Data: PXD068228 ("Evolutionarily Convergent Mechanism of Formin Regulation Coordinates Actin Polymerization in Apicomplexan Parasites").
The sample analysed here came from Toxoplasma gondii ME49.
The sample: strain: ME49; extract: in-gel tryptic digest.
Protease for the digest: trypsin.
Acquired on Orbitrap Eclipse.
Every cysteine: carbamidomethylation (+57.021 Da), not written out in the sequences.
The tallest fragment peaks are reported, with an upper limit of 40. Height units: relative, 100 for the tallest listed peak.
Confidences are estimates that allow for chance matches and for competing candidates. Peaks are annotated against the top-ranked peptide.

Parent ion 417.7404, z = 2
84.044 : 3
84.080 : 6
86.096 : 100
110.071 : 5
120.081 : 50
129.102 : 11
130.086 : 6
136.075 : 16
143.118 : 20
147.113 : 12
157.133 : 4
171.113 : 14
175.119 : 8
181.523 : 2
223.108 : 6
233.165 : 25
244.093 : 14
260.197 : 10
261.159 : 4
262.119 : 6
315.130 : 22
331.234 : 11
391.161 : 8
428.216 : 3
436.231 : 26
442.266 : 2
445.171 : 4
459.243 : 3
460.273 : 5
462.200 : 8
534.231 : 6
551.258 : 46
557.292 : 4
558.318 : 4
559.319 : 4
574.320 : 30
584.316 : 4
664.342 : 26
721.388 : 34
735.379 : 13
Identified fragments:
147.11	y(1) +K
260.20	y(2) +L
331.23	y(3) +A
460.27	y(4) +E
574.32	y(5) +N
721.39	y(6) +F
261.16	b(2) +LF
129.10	y(1)-H2O
130.09	y(1)-NH3
442.27	y(4)-H2O
557.29	y(5)-NH3
233.17	a(2)
244.09	internal-NE
262.12	internal-FN
315.13	internal-NEA
391.16	internal-FNE
428.22	internal-NEAL
462.20	internal-FNEA
84.04	imm(E-H2O)
84.08	imm(K-NH3)
86.10	imm(L/I)
120.08	imm(F)
Top candidate: LFNEALK 99%
Mass error: +1.8 ppm
Intensity explained: 64%
Cleavages seen: 6 of 6
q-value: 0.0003
Protein: Glycogen debranching enzyme (TGME49_226910, S8EXR5)
Precursor neutral mass: 833.466 Da